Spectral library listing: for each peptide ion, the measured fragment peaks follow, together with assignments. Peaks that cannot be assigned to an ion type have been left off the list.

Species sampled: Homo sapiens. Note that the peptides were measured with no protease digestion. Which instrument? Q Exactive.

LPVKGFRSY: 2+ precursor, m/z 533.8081
169.13, 17 int(PV-CO)
183.15, 11 a2
197.13, 9 int(PV)
211.14, 18 b2
228.17, 2 int(VK)
292.20, 2 b3-H2O
310.21, 4 b3
325.22, 5 int(PVK)
438.31, 2 b4
572.28, 4 y4
629.30, 64 y5
740.37, 5 y6-NH3
757.40, 100 y6
839.44, 2 y7-NH3
856.47, 72 y7
953.52, 87 y8
1066.60, 42 precursor
ID confidence: 99%